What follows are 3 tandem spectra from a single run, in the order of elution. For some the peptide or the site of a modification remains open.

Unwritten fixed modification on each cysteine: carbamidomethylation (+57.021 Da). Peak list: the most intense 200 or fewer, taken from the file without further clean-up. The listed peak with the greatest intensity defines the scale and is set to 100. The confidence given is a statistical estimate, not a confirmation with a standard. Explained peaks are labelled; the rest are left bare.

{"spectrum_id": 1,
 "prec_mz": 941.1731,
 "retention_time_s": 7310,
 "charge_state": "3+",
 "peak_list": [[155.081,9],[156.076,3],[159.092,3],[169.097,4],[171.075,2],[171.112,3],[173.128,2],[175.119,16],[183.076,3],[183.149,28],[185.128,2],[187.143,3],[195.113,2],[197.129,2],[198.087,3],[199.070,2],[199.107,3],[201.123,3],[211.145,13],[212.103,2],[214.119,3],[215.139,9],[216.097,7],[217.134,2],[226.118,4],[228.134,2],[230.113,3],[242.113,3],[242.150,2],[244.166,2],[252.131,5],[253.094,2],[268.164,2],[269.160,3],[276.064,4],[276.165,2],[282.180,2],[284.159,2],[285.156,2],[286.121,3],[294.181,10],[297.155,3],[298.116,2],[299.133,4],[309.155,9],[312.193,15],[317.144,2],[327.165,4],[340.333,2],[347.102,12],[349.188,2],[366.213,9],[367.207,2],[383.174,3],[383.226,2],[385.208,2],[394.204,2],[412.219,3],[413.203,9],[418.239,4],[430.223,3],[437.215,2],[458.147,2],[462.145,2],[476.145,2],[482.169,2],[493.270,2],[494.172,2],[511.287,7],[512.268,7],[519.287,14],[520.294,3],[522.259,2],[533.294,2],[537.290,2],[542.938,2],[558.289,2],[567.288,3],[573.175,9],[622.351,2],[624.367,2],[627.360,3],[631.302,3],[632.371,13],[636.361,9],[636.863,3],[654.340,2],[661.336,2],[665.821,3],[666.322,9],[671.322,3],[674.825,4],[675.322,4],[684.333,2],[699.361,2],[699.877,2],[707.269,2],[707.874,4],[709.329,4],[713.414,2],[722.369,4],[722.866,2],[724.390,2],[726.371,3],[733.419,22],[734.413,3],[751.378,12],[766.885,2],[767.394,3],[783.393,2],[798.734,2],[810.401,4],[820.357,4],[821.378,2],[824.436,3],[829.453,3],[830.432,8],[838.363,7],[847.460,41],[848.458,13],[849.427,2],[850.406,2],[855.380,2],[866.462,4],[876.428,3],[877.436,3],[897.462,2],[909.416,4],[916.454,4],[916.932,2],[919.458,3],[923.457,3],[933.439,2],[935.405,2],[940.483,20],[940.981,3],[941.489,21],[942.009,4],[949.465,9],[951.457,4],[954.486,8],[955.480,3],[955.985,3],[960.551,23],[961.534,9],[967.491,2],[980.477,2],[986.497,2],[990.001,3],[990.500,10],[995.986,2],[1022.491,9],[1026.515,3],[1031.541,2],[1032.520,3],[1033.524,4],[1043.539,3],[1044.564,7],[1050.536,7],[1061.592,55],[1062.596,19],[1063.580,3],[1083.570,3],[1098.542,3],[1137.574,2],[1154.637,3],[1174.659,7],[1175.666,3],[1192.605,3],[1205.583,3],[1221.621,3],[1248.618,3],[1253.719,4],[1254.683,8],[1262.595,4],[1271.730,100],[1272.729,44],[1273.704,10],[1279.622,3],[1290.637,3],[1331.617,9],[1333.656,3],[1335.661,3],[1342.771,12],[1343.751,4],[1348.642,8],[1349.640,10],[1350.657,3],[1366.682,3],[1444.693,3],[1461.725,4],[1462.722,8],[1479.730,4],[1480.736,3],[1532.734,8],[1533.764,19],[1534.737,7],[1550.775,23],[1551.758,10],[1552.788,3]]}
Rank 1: none found

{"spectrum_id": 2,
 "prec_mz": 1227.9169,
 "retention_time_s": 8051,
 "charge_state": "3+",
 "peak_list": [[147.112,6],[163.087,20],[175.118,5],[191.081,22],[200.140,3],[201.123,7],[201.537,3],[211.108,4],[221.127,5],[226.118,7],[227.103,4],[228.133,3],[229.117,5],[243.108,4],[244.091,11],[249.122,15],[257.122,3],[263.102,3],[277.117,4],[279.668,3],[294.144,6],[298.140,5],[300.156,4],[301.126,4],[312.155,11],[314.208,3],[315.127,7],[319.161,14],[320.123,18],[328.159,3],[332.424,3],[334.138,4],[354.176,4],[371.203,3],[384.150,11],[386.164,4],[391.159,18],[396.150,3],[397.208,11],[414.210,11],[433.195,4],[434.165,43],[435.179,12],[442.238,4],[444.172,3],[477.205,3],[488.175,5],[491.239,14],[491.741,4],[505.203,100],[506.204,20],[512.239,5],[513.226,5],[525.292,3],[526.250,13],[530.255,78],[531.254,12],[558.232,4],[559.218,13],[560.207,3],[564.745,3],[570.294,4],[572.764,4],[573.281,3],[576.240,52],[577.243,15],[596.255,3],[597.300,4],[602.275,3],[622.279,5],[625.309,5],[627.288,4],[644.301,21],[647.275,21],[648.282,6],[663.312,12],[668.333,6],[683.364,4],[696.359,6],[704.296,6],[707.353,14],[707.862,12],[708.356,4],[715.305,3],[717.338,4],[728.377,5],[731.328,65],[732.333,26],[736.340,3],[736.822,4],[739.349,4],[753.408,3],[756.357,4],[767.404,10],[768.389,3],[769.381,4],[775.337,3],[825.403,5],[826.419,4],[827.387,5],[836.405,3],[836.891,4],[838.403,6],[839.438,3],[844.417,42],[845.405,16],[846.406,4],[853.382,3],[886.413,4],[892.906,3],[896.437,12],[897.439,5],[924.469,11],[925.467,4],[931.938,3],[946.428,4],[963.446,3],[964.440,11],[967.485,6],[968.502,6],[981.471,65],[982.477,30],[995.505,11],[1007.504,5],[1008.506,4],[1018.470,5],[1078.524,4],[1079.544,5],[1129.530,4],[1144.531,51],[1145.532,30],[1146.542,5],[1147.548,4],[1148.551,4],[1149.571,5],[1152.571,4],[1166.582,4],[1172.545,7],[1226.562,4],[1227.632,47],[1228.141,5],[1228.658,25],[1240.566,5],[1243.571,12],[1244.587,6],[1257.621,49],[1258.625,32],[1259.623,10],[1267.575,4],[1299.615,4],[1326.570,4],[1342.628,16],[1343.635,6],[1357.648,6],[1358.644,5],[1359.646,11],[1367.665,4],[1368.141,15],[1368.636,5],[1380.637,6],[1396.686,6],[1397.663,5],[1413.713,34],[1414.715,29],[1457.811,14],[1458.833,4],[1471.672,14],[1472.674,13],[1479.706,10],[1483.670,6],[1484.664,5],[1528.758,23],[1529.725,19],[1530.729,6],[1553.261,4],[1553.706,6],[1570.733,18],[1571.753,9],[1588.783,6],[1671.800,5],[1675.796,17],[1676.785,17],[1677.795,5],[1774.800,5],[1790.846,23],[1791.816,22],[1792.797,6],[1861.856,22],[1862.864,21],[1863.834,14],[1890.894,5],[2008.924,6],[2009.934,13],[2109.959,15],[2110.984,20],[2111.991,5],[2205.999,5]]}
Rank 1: unassigned

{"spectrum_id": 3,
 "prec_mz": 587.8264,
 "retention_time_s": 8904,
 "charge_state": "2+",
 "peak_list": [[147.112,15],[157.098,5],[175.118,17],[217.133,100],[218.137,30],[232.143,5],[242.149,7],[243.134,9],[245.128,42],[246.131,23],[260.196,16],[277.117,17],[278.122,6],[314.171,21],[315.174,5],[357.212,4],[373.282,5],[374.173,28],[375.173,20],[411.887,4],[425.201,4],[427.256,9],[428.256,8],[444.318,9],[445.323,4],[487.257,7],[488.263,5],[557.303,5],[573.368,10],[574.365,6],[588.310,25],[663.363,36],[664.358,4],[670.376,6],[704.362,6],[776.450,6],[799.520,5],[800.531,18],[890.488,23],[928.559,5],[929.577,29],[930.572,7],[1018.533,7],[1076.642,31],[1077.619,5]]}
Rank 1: not identified

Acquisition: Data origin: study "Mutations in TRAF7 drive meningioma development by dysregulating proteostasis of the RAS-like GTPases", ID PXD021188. The sample was obtained from Homo sapiens. Conditions of this sample: material: primary meningeal cells; extract: tryptic digest, total proteome. Proteolysis: trypsin. The peptides were measured on Q Exactive HF.